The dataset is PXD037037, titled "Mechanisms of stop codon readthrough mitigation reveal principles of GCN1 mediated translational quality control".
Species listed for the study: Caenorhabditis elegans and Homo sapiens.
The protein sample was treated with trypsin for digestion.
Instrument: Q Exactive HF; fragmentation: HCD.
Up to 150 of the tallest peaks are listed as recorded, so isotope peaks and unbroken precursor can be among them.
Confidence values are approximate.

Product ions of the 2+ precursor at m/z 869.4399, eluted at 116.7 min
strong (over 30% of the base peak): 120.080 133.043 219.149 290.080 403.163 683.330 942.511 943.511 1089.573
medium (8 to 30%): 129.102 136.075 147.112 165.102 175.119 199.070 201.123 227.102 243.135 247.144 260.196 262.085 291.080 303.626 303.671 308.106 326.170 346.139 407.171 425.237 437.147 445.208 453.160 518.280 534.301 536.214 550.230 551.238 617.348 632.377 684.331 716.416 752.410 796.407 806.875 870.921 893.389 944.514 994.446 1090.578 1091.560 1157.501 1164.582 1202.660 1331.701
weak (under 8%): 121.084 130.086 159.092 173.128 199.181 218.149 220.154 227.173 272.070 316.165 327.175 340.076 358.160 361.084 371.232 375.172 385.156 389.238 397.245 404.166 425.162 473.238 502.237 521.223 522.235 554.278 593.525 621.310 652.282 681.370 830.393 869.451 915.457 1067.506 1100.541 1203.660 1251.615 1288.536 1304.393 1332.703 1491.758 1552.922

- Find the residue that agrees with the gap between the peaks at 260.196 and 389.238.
  For a gap of 129.042, the match is glutamate (E), with residue mass 129.043.

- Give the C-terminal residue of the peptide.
  K (lysine).

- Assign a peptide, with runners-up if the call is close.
  VFC[+57.0215]ELFPEVVEEIK - 99%

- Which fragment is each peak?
  y1 at 147.112; y2 at 260.196; y3 at 389.238; y4 at 518.280; y5 at 617.348; y6 at 716.416; y8 at 942.511; y9 at 1089.573; y10 at 1202.660; y11 at 1331.701; b2 at 247.144; b3 at 407.171; b4 at 536.214; y1-H2O at 129.102; y1-NH3 at 130.086; a2 at 219.149; internal PEV at 326.170; internal VEE at 358.160; internal C[+57.0215]EL-H2O at 385.156; internal C[+57.0215]EL at 403.163; internal PEVV at 425.237; internal FC[+57.0215]E at 437.147; internal FPEV at 473.238; internal FC[+57.0215]EL at 550.230; internal PEVVE at 554.278; F immonium at 120.080; C(cam) immonium at 133.043; F immonium iso1 at 121.084; a2 iso1 at 220.154; internal PEV iso1 at 327.175; internal C[+57.0215]EL iso1 at 404.166; internal FC[+57.0215]EL iso1 at 551.238; y8 iso1 at 943.511; y8 iso2 at 944.514; y9 iso1 at 1090.578; y10 iso1 at 1203.660; y11 iso1 at 1332.703

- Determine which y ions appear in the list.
  y1, y2, y3, y4, y5, y6, y8, y9, y10 and y11.

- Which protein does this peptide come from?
  Ubiquitin-conjugating enzyme E2 J2 (UBE2J2, Q8N2K1, Homo sapiens), residues 155 to 168.

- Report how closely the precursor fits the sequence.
  The m/z calculates to 869.4420, so the error is -2.5 ppm.